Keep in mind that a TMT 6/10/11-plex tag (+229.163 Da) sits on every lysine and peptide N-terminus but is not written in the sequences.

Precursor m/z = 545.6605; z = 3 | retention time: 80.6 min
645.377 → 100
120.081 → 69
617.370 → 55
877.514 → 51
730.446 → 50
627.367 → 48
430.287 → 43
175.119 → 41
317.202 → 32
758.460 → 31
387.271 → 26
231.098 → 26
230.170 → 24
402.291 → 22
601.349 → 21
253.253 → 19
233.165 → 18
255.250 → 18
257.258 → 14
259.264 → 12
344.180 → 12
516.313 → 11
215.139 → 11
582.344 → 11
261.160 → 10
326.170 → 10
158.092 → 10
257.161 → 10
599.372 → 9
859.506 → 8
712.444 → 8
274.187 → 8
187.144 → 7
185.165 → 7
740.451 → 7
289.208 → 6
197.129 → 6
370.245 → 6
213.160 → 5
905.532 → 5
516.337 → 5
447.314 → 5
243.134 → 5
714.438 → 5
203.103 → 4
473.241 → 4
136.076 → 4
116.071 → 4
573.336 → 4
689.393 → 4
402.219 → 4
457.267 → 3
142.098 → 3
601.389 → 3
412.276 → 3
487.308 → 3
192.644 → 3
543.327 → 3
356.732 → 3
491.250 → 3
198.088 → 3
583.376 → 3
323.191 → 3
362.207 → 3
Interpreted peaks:
175.119 y1
274.187 y2
387.271 y3
516.313 y4
730.446 y6
877.514 y7
317.202 b1
430.287 b2
645.377 b4
758.460 b5
905.532 b6
158.092 y1-NH3
257.161 y2-NH3
370.245 y3-NH3
859.506 y7-H2O
412.276 b2-H2O
627.367 b4-H2O
740.451 b5-H2O
289.208 a1
402.291 a2
516.337 a3
185.165 internal LV-CO
187.144 internal TL-CO
197.129 internal TL-H2O
203.103 internal TE-CO
213.160 internal LV
215.139 internal TL
231.098 internal TE
233.165 internal LF-CO
243.134 internal EL
261.160 internal LF
326.170 internal LTE-H2O
344.180 internal LTE
362.207 internal TLF
457.267 internal LTEL
491.250 internal FLTE
120.081 F immonium
230.170 whole tag
Shortlist:
1. SINTLFLTELVR (99%)
Modifications: only the fixed ones
Formula: C72[13C]4H128N17[15N]O21
Calculated monoisotopic mass: 1633.9606 Da
Intensity explained: 77%
Bond coverage: 9 of 11
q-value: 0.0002
Residues the ladder does not order: N3-T4, L7-T8

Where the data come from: This one is from Lathyrus oleraceus subsp. oleraceus. Recorded for this sample: material: seed protein isolate. The digesting enzyme was trypsin. MS/MS acquired on Q Exactive.